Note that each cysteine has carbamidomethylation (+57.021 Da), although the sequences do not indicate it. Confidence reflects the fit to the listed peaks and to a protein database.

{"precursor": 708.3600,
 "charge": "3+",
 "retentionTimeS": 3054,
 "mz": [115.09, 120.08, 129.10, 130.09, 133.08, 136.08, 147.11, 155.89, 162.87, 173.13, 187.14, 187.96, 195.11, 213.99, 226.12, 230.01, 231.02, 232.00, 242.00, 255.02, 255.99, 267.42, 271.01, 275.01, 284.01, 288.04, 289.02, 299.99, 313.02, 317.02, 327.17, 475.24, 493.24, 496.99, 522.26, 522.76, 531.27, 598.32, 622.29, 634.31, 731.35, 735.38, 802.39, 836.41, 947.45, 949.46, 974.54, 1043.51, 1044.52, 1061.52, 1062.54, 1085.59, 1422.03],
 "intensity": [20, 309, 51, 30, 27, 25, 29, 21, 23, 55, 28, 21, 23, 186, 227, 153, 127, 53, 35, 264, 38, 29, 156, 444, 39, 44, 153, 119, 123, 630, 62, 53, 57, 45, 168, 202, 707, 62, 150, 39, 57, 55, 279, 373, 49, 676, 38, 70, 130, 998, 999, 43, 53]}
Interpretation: KDGLSTEAFIPQTIEQMSK
Est. probability: 99%
Close rivals: none found
Mods: none | Monoisotopic mass: 2122.0616 Da | Intensity explained: 65% | Protein: SLIT and NTRK-like protein 4 (SLITRK4, Q8IW52) | Location: 678-696 | Protein's organism: Homo sapiens | Observed mass: 2122.058 Da
Fragment assignments: imm F at 120.08, y1-H2O at 129.10, y1-NH3 at 130.09, y1 at 147.11, b2-H2O at 226.12, PQT internal at 327.17, b9^2 at 475.24, y4 at 493.24, y9-H2O^2 at 522.26, y9-NH3^2 at 522.76, y9^2 at 531.27, y5 at 622.29, b7 at 731.35, y6 at 735.38, b8 at 802.39, y7 at 836.41, y8-NH3 at 947.45, b9 at 949.46, y9-H2O at 1043.51, b10-H2O at 1044.52, y9 at 1061.52, b10 at 1062.54

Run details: The sample was taken from Homo sapiens. Proteins were proteolysed with trypsin. The experiment used HCD for fragmentation.